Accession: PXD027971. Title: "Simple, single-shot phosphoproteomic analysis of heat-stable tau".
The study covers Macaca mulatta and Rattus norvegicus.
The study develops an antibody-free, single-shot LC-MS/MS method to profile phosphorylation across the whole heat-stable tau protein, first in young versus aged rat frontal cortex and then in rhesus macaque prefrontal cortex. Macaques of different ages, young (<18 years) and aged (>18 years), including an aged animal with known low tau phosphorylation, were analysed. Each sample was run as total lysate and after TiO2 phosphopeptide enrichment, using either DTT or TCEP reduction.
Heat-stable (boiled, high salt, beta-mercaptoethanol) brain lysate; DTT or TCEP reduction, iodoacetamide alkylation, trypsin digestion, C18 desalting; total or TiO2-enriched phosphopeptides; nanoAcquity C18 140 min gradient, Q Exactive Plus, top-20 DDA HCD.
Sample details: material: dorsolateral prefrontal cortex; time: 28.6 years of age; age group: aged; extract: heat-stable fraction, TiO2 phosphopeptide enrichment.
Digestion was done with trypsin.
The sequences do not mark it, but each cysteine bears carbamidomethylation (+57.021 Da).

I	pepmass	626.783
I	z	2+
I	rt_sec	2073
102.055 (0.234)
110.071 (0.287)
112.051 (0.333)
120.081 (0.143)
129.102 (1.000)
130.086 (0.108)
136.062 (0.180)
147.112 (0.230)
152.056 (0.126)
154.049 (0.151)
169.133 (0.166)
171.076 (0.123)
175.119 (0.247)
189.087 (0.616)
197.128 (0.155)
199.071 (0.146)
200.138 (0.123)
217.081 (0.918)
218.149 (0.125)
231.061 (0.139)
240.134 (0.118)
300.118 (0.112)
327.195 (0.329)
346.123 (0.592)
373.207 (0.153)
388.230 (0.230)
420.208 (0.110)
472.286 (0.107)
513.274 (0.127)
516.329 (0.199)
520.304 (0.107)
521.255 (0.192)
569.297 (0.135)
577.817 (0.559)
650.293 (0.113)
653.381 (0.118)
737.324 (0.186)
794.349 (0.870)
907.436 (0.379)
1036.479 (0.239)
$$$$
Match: SEELGSETSDAK
Reliability: high
Runners-up: none close
PTMs: none
Backbone bonds with an ion: 9 of 11
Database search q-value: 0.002
Marked peaks: Imm-E at 102.055, y1-H2O at 129.102, y1-NH3 at 130.086, y1 at 147.112, a2 at 189.087, b2-H2O at 199.071, y2-H2O at 200.138, b2 at 217.081, y2 at 218.149, b3 at 346.123, y4 at 420.208, y5 at 521.255, y6 at 650.293, y7 at 737.324, y8 at 794.349, y9 at 907.436, y10 at 1036.479